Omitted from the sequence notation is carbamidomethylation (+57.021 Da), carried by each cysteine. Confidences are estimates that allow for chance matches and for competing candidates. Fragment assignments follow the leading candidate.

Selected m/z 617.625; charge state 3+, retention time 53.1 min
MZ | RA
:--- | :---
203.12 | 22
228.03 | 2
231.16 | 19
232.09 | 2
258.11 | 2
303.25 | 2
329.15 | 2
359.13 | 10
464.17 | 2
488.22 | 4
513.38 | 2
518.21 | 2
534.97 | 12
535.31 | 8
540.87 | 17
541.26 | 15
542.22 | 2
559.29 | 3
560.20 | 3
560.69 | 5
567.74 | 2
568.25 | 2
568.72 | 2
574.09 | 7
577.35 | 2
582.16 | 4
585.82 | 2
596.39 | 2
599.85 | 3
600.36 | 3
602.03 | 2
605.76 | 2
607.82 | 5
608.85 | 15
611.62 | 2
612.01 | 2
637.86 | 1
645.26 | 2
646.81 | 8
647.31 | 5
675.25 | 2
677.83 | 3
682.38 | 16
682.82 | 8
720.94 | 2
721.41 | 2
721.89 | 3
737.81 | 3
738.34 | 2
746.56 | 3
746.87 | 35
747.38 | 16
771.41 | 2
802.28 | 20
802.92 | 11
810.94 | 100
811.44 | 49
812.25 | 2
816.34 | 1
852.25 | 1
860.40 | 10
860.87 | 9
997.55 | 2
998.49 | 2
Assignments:
y2 +RK 303.25
y6 746.56
y12(2+) 682.38
y13(2+) +E 746.87
y14(2+) +Q 810.94
y15(2+) +V 860.40
b2 +MV 231.16
b3 +Q 359.13
b4 +E 488.22
b5 +A 559.29
a2 203.12
b5-18 or y14(3+) 541.26
y14-18(2+) or y14-17(2+) 802.28
Matches:
1. MVQEAEQFAAADQERK 99%
Modifications: none
Cleavages seen: 7 of 15
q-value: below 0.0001
Source protein: Uncharacterized protein (AB1Y20_008912, A0AB34K312)
Location: 548-563
Order not fixed by the main ion series: E6-A10, A11-E14, R15-K16

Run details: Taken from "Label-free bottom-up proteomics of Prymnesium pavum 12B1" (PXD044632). The sample was prepared from Prymnesium parvum. Recorded for this sample: strain: 12B1; material: lyophilized cell pellet; extract: tryptic peptides (urea/SDS lysate). The digest was prepared with trypsin. Data were collected with CID fragmentation on Orbitrap Fusion. Fragment masses are of low resolution, good to about 0.5 m/z.